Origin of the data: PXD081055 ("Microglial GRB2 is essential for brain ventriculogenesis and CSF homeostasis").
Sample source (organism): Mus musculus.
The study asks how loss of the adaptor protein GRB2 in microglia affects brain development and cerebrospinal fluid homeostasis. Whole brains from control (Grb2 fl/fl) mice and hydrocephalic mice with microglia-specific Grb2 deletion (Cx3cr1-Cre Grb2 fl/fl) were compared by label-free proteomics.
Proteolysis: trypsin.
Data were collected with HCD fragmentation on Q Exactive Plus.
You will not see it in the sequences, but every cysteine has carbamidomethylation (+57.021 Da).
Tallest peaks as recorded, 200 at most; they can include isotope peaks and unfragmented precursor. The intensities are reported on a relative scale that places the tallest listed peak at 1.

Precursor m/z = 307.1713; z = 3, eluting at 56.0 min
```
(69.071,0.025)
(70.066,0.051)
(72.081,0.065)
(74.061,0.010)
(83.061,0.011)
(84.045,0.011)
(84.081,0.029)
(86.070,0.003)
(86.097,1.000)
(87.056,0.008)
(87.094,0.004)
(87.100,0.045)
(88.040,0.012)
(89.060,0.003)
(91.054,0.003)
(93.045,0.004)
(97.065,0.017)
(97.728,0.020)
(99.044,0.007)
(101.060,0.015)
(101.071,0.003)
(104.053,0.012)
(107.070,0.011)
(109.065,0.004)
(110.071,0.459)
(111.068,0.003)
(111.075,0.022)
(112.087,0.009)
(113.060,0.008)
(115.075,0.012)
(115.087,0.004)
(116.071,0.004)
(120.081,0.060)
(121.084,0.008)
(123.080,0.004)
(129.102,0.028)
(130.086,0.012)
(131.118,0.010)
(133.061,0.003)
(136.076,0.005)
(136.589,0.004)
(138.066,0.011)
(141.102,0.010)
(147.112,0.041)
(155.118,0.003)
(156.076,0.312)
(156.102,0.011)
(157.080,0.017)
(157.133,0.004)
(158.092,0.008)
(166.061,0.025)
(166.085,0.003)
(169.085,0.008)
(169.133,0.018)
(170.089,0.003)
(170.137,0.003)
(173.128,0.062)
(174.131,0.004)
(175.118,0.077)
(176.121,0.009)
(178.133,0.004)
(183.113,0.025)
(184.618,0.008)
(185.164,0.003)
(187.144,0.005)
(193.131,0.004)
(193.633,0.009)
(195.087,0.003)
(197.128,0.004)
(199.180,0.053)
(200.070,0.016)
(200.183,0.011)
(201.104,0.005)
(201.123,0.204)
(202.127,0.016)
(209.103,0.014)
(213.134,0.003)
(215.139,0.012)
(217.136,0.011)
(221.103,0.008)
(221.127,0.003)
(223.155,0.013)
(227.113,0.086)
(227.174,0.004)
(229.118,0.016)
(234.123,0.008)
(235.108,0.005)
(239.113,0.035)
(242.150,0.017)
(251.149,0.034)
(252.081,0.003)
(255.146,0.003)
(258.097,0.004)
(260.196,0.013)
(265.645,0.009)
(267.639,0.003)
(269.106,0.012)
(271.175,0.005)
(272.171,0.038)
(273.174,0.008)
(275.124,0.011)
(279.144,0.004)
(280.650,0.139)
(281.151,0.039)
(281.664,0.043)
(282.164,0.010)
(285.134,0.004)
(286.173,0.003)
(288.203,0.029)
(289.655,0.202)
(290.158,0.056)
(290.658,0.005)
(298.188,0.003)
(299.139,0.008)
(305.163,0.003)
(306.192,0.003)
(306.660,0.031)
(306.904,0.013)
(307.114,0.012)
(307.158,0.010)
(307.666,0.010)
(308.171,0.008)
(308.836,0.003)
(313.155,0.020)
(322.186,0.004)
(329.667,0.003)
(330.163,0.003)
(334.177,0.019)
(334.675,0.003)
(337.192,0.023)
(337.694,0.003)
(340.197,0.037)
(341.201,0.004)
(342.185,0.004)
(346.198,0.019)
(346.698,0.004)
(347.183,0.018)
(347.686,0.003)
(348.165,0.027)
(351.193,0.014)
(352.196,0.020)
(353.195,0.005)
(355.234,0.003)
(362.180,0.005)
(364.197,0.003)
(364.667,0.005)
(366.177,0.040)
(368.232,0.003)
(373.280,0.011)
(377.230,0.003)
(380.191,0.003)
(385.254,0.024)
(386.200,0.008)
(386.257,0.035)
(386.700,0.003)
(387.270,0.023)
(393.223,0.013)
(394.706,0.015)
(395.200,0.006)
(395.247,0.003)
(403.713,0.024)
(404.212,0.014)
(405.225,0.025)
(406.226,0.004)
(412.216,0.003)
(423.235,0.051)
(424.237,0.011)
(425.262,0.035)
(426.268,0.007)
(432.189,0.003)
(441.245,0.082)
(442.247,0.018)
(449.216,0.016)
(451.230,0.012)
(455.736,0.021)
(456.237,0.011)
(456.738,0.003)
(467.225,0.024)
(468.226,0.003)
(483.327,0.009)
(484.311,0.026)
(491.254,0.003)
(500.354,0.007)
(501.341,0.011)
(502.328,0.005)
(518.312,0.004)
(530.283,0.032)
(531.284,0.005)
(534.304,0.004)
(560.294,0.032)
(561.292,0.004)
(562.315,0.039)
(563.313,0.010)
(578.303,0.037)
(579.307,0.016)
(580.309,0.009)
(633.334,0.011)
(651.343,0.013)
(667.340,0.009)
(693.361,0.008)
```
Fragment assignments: 175.118 y1 +R, 322.186 y2 +F, 578.303 y4 +QQ, 289.655 y4^2+, 346.198 y5^2+ +L, 229.118 b2 +DL, 158.092 y1-NH3, 305.163 y2-NH3, 560.294 y4-H2O, 88.040 a1, 201.123 a2, 355.234 int(LLQ), 84.045 imm Q-NH3, 86.097 imm L/I, 101.071 imm Q, 112.087 imm R-NH3, 120.081 imm F, 87.100 imm L/I M+1, 121.084 imm F M+1, 176.121 y1 M+1, 202.127 a2 M+1, 290.158 y4^2+ M+1, 290.658 y4^2+ M+2, 346.698 y5^2+ M+1, 579.307 y4 M+1, 580.309 y4 M+2
Shortlist:
* DLLQQFR (50%)